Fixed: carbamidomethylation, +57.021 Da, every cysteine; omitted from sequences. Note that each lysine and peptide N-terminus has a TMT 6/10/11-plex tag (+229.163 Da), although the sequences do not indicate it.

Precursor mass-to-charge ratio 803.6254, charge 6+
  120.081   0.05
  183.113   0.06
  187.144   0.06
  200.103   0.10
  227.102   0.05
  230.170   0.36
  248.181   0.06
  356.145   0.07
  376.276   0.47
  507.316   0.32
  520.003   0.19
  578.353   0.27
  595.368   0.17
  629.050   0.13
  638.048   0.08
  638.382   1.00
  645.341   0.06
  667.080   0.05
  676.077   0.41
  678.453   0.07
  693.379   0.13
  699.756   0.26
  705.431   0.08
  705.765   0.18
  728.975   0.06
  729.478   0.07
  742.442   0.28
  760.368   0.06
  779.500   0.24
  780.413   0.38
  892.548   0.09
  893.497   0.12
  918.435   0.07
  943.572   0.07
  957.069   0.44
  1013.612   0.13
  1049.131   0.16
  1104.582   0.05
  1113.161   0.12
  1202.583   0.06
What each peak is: 376.28 y1+ +K, 507.32 y2+ +M, 578.35 y3+ +A, 693.38 y4+ +D, 780.41 y5+ +S, 893.50 y6+ +I, 1104.58 y17++, 678.45 b6++, 728.98 b7++ +T, 779.50 b8++ +T, 520.00 b8+++, 892.55 b10++ +PE, 595.37 b10+++, 957.07 b11++ +E, 638.38 b11+++, 1013.61 b12++ +I, 676.08 b12+++, 1049.13 b13++ +A, 699.76 b13+++, 1113.16 b14++ +Q, 742.44 b14+++, 200.10 AQ internal, 227.10 PE internal, 356.15 PEE internal, 645.34 N(deam)GDK internal, 230.17 whole tag, 729.48 b7++ M+1
Possible sequences:
#1 KQSKPVTTPEEIAQVATISAN(deam)GDKDIGNIISDAMK, possible
#2 KQSKPVTTPEEIAQVATISANGDKDIGNIISDAMK picked at isotope +1, unlikely
#3 KQSKPVTTPEEIAQVATISANGDKDIGN(deam)IISDAMK, unlikely
Protein match: 60 kDa heat shock protein, mitochondrial (Hspd1, P63038) | Location: 157-191

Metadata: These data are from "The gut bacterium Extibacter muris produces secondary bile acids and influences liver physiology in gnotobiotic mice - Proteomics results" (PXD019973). The biological material was derived from Mus musculus. Recorded for this sample: material: liver. Proteins were subjected to digestion with trypsin. For these measurements the instrument was Q Exactive HF.